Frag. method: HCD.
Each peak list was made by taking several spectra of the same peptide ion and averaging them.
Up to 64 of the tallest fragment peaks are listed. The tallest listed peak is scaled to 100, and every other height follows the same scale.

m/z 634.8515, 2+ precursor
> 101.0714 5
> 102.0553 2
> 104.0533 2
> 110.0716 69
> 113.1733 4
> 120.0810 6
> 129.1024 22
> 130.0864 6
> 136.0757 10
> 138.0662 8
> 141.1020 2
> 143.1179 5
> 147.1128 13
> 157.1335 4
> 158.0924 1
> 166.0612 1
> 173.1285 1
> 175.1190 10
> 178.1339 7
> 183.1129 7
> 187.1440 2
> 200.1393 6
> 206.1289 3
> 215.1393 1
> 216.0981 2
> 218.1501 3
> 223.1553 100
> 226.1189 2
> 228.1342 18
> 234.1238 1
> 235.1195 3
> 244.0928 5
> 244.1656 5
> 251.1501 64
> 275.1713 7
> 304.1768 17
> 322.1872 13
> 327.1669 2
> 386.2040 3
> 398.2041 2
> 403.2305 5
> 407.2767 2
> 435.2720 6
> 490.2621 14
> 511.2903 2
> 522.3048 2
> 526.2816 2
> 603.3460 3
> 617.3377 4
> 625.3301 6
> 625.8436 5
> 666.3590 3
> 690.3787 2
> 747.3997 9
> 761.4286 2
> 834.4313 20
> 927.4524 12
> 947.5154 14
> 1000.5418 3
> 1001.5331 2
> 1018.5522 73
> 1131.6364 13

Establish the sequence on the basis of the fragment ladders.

Precursor record: m/z 634.8515 | charge 2+ | neutral mass 1267.688 Da.

Stepping through the y ions from the C-terminus, beginning from water plus a proton (19.018):
y1 147.1128: +128.0950 = K
y2 218.1501: +71.0373 = A
y3 275.1713: +57.0212 = G
y4 403.2305: +128.0592 = Q
y5 490.2621: +87.0316 = S
y6 603.3460: +113.0839 = L/I
y7 690.3787: +87.0327 = S
y8 747.3997: +57.0210 = G
y9 834.4313: +87.0316 = S
y10 947.5154: +113.0841 = L/I
y11 1018.5522: +71.0368 = A
y12 1131.6364: +113.0842 = L/I
End of the y ladder to MH+: 137.06 = H

From a start of one proton (1.007), the b ions read from the N-terminal end:
b2 251.1501: +250.1428 = a gap, perhaps H + L/I
b3 322.1872: +71.0371 = A
b4 435.2720: +113.0848 = L/I
b5 522.3048: +87.0328 = S
b7 666.3590: +144.0542 = a gap, perhaps G + S

Matched peptide: HIALSGSISQGAK. Calculated mass: 1267.688 Da. The ladders do not distinguish L from I.

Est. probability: 99%
Peak identities:
  101.0714 immonium Q
  110.0716 immonium H
  129.1024 y1-H2O
  130.0864 y1-NH3
  147.1128 y1
  200.1393 y2-H2O
  216.0981 internal-SQ
  218.1501 y2
  223.1553 a2
  251.1501 b2
  275.1713 y3
  304.1768 b3-H2O
  322.1872 b3
  386.2040 y4-NH3
  403.2305 y4
  407.2767 a4
  435.2720 b4
  490.2621 y5
  522.3048 b5
  526.2816 b11²⁺
  603.3460 y6
  625.8436 prec-H2O²⁺
  666.3590 b7
  690.3787 y7
  747.3997 y8
  761.4286 b8-H2O
  834.4313 y9
  947.5154 y10
  1000.5418 y11-H2O
  1001.5331 y11-NH3
  1018.5522 y11
  1131.6364 y12